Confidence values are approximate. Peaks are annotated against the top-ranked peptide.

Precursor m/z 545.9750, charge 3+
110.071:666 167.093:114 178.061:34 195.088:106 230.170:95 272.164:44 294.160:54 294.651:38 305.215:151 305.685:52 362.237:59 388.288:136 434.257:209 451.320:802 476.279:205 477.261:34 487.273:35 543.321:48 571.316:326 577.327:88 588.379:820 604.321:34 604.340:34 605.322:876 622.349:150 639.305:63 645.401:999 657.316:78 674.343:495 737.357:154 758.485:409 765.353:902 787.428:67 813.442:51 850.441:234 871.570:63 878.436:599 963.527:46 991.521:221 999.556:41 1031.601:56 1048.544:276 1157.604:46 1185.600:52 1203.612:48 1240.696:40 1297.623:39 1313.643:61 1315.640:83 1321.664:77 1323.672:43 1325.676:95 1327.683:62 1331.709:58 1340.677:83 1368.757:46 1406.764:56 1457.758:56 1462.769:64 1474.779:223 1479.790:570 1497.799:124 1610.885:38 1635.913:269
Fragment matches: y1 451.320, y2 588.379, y3 645.401, y4 758.485, y5 871.570, y6 1031.601, b1 362.237, b2 476.279, b3 605.322, b4 765.353, b5 878.436, b6 991.521, b7 1048.544, b8 1185.600, a3 577.327, a4 737.357, a5 850.441, a6 963.527, a8 1157.604, precursor 1635.913, internal GH-CO 167.093, internal GH 195.088, immonium H 110.071, tag ion 305.215
Top hit: [TMTpro]-GNEC[Carbamidomethyl]LLGHK[TMTpro]
Reliability: 99%
PTMs: a TMTpro tag on the N-terminus, carbamidomethylation on C4 and a TMTpro tag on K9; Chemical formula: C58[13C]14H120N16[15N]4O20S; Theoretical neutral mass: 1634.9060 Da; Bonds covered: 8 of 8; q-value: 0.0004; Species: Rattus norvegicus; Measured neutral mass: 1634.903 Da

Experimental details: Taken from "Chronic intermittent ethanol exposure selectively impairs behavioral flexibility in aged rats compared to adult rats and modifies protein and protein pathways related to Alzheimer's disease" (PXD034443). The biological material was derived from Rattus norvegicus. Recorded for this sample: material: hippocampus; time: young adult (8 weeks old at start); tmt mix: ethanol gavage and water gavage rats; fraction: 4. Proteins were digested with trypsin. MS/MS acquired on Q Exactive HF.